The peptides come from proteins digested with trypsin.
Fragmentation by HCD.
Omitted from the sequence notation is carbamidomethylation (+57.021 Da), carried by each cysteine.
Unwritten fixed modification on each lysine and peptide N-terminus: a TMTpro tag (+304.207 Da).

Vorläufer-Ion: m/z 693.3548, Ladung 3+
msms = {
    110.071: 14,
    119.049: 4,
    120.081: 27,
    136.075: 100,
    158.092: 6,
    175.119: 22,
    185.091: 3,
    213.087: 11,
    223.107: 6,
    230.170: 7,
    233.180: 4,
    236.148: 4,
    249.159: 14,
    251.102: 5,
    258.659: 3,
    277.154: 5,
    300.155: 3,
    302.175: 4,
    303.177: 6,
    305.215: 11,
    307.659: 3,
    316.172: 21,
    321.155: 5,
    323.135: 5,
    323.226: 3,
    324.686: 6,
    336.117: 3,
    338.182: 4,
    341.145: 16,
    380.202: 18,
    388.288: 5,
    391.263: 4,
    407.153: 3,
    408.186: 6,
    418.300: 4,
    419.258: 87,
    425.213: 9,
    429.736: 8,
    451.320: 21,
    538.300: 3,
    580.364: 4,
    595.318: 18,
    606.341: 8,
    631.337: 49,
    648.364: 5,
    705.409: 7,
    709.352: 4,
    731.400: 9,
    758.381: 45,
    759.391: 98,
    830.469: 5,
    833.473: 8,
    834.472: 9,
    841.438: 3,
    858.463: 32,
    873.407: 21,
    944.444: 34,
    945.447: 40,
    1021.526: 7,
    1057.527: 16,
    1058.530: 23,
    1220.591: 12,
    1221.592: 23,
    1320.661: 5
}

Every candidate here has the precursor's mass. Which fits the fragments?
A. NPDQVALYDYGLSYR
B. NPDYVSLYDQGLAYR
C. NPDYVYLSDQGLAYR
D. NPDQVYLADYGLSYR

Candidate D: NPDQVYLADYGLSYR.

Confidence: high
Marked peaks: 136.075 = imm(Y) | 759.391 = b4 | 419.258 = b1 | 631.337 = b3 | 758.381 = y6 | 945.447 = y8 M+1 | 944.444 = y8 | 858.463 = b5 | 175.119 = y1 | 873.407 = y7 | 595.318 = y5 | 1057.527 = y9 | 341.145 = int PDQ | 249.159 = int YL-CO | 1220.591 = y10 | 213.087 = int PD | 305.215 = cleaved tag | 425.213 = y3 | 731.400 = a4 | 1021.526 = b6 | 223.107 = int SY-CO | 408.186 = y3-NH3 | 158.092 = y1-NH3 | 321.155 = y2-NH3 | 251.102 = int SY | 277.154 = int YL | 1320.661 = b9 | 830.469 = a5 | 338.182 = y2 | 391.263 = a1 | 300.155 = int LAD | 336.117 = int DYG | 841.438 = b5-NH3 | 538.300 = y4 | 407.153 = int ADYG | 185.091 = int PD-CO